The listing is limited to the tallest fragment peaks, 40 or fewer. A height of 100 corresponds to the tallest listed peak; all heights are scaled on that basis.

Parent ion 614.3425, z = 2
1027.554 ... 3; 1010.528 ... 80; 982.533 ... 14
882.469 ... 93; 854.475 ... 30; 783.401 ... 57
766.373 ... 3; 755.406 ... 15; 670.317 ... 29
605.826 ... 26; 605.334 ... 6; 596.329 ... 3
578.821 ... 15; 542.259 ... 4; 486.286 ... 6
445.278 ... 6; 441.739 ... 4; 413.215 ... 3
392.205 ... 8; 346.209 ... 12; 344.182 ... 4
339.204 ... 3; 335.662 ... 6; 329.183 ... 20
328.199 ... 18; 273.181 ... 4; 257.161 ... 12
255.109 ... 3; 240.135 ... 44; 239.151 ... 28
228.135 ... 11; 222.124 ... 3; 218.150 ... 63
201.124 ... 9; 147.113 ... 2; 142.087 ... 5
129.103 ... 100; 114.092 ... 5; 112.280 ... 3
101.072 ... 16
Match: [+42.0106]-VDREQLVQKA [99%]
Chemical formula: C52H90N16O18 | Error: +7.0 ppm | Explained intensity: 72% | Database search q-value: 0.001 | Taxon: Mus musculus | Neutral mass: 1226.670 Da
Explained peaks: imm. Q at 101.072; a1 at 114.092; b1 at 142.087; y2-NH3 at 201.124; y2 at 218.150; int(VQ) at 228.135; int(QK) at 257.161; y3-H2O at 328.199; y3-NH3 at 329.183; b5++ at 335.662; y3 at 346.209; b6++ at 392.205; b3 at 413.215; b7++ at 441.739; y4 at 445.278; y8++ at 486.286; b4 at 542.259; parent-H2O++ at 605.334; parent-NH3++ at 605.826; b5 at 670.317; a6 at 755.406; b6-NH3 at 766.373; b6 at 783.401; a7 at 854.475; b7 at 882.469; a8 at 982.533; b8 at 1010.528

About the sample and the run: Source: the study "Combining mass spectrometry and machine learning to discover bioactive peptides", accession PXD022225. Sample from Mus musculus. Sample details: material: brain; strain: C57BL/KS; genotype: Lepr db/+; health: lean control; time: age 15 weeks. The peptides were not produced by a protease digestion step. The spectra were recorded with HCD fragmentation.